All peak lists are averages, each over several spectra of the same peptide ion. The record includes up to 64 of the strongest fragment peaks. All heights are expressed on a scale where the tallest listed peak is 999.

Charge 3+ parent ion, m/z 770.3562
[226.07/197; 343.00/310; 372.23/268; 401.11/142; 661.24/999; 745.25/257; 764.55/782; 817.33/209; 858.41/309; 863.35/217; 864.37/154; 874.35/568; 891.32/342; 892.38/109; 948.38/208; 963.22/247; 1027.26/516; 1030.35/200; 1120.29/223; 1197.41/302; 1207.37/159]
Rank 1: RPFGNDGFGDGSNNGSATGEKPK
Match confidence: fairly high, 90%
Molecular formula: C96H145N31O36
Monoisotopic mass: 2308.0469 Da
Explained intensity: 66%
Residues the ladder does not order: R1-F3, G4-F8, D10-G11, S16-E20, K21-K23
Peak annotations: 226.07 = a2 or y2-H2O; 372.23 = y3; 401.11 = b3; 661.24 = b13²⁺; 764.55 = precursor-H2O³⁺; 817.33 = y8; 863.35 = a8; 874.35 = y9; 891.32 = b8; 892.38 = b8 13C; 948.38 = b9; 1120.29 = b11; 1207.37 = b12

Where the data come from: Species: Zea mays. Spectra were acquired by HCD fragmentation. Fragment masses are of low resolution, good to about 0.5 m/z.